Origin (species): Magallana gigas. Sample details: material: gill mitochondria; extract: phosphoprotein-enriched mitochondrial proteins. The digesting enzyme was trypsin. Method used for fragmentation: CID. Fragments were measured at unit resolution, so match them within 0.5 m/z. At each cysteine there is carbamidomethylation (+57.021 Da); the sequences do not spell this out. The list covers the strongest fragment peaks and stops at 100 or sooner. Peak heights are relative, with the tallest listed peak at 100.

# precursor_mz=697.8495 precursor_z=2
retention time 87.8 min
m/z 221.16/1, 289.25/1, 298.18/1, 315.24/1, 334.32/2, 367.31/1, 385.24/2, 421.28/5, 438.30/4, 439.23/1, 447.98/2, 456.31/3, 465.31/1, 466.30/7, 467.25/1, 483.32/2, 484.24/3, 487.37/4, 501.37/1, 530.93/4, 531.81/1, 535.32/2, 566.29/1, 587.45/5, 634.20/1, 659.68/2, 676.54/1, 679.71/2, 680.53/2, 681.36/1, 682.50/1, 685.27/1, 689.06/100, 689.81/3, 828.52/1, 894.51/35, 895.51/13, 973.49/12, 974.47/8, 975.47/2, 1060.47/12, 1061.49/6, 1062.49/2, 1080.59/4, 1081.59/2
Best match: QWSVPYVETSAK 90%
Elemental formula: C64H95N15O20
Monoisotopic mass: 1393.6878 Da
Mass error: -2.4 ppm
Bond coverage: 2 of 11
Order taken from the database: Q1-W2, S3-V4, P5-K12
Identified fragments:
b3-NH3: 385.24
b4-NH3: 484.24
precursor-H2O++: 689.06
y8: 894.51
y8 isotope: 895.51
y10: 1080.59
y10 isotope: 1081.59